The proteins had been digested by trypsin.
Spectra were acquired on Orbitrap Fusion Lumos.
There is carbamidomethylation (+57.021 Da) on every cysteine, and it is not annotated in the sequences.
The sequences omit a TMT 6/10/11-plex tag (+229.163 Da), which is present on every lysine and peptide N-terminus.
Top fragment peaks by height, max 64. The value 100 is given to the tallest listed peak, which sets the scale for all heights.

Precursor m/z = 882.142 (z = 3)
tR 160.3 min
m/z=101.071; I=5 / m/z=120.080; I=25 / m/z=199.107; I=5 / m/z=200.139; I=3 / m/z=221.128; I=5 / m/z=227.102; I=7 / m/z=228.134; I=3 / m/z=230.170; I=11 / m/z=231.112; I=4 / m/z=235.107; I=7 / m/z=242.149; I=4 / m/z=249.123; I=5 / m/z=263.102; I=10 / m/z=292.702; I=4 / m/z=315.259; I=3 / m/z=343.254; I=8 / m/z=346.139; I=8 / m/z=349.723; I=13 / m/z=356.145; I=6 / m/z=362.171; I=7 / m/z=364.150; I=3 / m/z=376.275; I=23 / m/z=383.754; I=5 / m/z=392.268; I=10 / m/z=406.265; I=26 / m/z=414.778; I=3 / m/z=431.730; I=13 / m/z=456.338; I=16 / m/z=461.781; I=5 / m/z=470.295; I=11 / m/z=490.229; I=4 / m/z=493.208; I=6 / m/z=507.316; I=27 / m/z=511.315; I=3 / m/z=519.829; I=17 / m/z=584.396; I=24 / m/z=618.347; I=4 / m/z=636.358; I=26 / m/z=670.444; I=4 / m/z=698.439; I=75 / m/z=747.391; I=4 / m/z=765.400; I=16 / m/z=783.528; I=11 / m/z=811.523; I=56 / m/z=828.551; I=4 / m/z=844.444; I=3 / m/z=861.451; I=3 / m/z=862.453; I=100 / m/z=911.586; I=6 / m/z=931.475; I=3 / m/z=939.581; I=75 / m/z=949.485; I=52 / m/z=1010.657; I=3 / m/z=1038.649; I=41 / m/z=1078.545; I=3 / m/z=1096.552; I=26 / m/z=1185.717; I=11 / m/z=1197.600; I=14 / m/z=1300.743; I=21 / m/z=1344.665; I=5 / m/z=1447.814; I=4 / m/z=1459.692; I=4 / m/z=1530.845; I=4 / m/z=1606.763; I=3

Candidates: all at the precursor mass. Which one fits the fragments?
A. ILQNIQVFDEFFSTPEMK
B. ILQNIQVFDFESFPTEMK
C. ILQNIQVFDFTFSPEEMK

Best fit: C
b and y ion matches: 15 for A, 17 for B and 22 for C.

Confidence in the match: 99%
Fragment annotation: 101.07 -> immonium Q | 120.08 -> immonium F | 199.11 -> PE-CO internal | 200.14 -> NI-CO internal | 221.13 -> FT-CO internal | 227.10 -> PE internal | 228.13 -> NI internal | 230.17 -> cleaved tag | 231.11 -> FT-H2O internal | 235.11 -> FS internal | 242.15 -> LQ internal | 249.12 -> FT internal | 263.10 -> FD internal | 315.26 -> a1 | 343.25 -> b1 | 346.14 -> DFT-H2O internal | 356.15 -> PEE internal | 362.17 -> VFD internal | 364.15 -> DFT internal | 376.28 -> y1 | 431.73 -> y5++ | 456.34 -> b2 | 490.23 -> QVFD internal | 507.32 -> y2 | 584.40 -> b3 | 618.35 -> y3-H2O | 636.36 -> y3 | 670.44 -> a4 | 698.44 -> b4 | 747.39 -> y4-H2O | 765.40 -> y4 | 783.53 -> a5 | 811.52 -> b5 | 844.44 -> y5-H2O | 862.45 -> y5 | 911.59 -> a6 | 931.48 -> y6-H2O | 939.58 -> b6 | 949.49 -> y6 | 1010.66 -> a7 | 1038.65 -> b7 | 1078.55 -> y7-H2O | 1096.55 -> y7 | 1185.72 -> b8 | 1197.60 -> y8 | 1300.74 -> b9 | 1344.67 -> y9 | 1447.81 -> b10 | 1459.69 -> y10 | 1530.85 -> b11-H2O | 1606.76 -> y11